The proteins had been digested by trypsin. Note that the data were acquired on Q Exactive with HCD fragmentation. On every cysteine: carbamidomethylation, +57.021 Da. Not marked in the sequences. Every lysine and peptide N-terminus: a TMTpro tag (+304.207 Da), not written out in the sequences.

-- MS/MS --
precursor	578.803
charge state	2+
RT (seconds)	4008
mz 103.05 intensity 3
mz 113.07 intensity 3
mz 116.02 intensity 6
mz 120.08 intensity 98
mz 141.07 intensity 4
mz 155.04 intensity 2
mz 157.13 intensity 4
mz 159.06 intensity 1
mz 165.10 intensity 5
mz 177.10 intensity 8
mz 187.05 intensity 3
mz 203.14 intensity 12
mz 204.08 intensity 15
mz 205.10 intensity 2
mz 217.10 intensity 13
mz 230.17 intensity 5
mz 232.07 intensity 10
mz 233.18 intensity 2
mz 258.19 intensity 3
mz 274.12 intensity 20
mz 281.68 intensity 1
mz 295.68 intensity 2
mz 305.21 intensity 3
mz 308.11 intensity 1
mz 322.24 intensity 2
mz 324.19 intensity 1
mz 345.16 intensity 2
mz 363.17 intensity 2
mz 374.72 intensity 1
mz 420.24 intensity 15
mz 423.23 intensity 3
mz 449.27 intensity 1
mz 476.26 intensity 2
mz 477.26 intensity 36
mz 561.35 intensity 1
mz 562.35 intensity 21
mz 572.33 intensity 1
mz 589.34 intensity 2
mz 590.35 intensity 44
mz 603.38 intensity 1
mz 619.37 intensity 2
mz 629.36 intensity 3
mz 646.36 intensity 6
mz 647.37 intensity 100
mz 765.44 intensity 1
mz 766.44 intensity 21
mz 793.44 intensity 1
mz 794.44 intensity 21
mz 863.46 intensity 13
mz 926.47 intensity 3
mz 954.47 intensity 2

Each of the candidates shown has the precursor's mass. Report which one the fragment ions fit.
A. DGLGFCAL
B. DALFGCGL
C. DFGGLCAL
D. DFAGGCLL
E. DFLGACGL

A, peptide DGLGFCAL. Matched b and y ions stand at 8 for A, 1 for B, 6 for C, 1 for D and 1 for E.

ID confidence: very strong
Assignments:
ion	m/z
y2	203.14
y3	363.17
b1	420.24
b2	477.26
b3	590.35
b4	647.37
b5	794.44
b6	954.47
y3-H2O	345.16
b3-H2O	572.33
b4-H2O	629.36
a2	449.27
a3	562.35
a4	619.37
a5	766.44
a6	926.47
int. GF-CO	177.10
int. CA-CO	204.08
int. GF	205.10
int. CA	232.07
int. FC	308.11
immonium F	120.08
tag ion	305.21